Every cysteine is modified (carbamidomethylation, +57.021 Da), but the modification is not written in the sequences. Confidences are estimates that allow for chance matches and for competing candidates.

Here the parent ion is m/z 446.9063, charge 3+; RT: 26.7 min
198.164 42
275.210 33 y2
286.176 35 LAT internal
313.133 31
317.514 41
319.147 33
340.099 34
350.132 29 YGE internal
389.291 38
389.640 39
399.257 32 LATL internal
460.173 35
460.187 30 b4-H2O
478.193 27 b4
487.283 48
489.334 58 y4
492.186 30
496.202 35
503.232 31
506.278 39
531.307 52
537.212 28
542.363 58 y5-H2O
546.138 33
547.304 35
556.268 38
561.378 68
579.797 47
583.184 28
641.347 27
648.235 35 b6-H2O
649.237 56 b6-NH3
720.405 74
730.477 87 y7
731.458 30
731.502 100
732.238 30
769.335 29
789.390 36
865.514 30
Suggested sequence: QYGEMGLATLKK, good, 90%
Chemical formula: C59H99N15O18S
Matched intensity: 29%
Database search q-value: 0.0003
Source protein: Myo-inositol catabolism protein IolE (iolE, A0A0H3C7Q5)
Residues: 278-289
Species: Caulobacter vibrioides
Precursor neutral mass: 1337.697 Da
Stretches of unproven order: Q1-E4, G6-A8, T9-L10

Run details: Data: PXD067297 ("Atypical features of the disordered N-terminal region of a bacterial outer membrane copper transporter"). Sample from Caulobacter vibrioides NA1000. Sample conditions: strain: NA1000; medium: PYE. Protein digestion was performed with trypsin. These spectra were measured on timsTOF Pro.